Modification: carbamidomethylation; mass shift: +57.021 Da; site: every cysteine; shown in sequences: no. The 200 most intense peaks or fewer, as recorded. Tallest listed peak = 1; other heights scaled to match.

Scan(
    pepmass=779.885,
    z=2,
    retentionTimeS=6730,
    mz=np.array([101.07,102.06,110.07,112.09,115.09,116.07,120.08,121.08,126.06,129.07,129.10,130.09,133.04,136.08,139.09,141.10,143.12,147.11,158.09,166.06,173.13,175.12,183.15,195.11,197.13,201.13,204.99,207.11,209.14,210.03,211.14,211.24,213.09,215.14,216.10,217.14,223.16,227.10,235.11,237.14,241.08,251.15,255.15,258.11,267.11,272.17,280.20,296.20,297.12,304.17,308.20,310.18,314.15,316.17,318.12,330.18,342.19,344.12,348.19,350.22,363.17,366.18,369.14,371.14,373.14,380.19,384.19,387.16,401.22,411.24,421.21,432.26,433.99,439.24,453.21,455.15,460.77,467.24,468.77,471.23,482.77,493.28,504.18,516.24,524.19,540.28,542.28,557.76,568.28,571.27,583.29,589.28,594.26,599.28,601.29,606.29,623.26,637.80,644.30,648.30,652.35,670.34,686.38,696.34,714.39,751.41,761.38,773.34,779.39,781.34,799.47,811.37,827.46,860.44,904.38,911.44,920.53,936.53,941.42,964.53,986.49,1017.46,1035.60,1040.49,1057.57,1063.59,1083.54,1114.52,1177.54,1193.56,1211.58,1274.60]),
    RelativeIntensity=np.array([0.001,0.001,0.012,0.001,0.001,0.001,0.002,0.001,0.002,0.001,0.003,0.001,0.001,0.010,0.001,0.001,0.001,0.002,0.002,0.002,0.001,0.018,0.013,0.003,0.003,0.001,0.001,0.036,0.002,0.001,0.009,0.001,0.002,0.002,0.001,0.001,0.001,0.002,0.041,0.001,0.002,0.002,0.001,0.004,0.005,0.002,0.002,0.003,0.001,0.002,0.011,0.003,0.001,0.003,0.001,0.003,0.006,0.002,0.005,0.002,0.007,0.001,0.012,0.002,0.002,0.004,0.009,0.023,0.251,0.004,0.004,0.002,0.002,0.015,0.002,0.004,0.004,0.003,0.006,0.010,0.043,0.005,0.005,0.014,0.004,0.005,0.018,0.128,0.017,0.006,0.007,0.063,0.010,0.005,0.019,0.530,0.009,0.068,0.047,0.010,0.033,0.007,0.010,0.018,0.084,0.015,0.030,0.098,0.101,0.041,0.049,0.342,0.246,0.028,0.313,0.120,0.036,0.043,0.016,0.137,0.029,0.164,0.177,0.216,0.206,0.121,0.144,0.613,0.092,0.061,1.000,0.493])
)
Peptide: AYIPPIMEQDPER (0.99)
PTMs: none; Molecular formula: C69H107N17O22S; Calculated mass: 1557.7497 Da; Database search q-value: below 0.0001
Ions assigned: 101.07 = imm(Q), 102.06 = imm(E), 112.09 = imm(R-NH3), 136.08 = imm(Y), 158.09 = y1-NH3, 175.12 = y1, 183.15 = internal IP-CO, 195.11 = internal PP, 207.11 = a2, 211.14 = internal IP, 213.09 = internal DP, 227.10 = internal PE, 235.11 = b2, 258.11 = internal EQ, 308.20 = internal IPP, 330.18 = b3-H2O, 342.19 = internal PIM, 348.19 = b3, 384.19 = y3-NH3, 401.22 = y3, 439.24 = internal PPIM, 471.23 = internal PIME, 504.18 = internal MEQD, 516.24 = y4, 557.76 = y9++, 568.28 = internal PPIME, 599.28 = internal PIMEQ, 606.29 = y10++, 644.30 = y5, 696.34 = internal PPIMEQ, 773.34 = y6, 904.38 = y7, 1017.46 = y8, 1114.52 = y9, 1193.56 = y10-H2O, 1211.58 = y10
Further peaks fit a co-eluting peptide: RDDLTIIHVPHECVGYVTGR (3+), giving 432.26 = y4, 601.29 = b5, 652.35 = y6, 751.41 = y7, 827.46 = b7, 911.44 = y8, 964.53 = b8, 1040.49 = y9, 1063.59 = b9, 1177.54 = y10, 1274.60 = y11

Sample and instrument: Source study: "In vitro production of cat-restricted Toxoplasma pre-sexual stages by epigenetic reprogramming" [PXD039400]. Species in the dataset: Homo sapiens and Toxoplasma gondii RH. Experimental condition: strain: RH AP2XII-1 mAID / AP2XI-2 mAID; material: infected human foreskin fibroblast cells; genotype: AP2XII-1 and AP2XI-2 conditional double knockdown (auxin-inducible degron); treatment: indole-3-acetic acid (AP2 depletion); time: 48 h; medium: DMEM with 10% fetal bovine serum. Digested with trypsin. The instrument used was Q Exactive HF.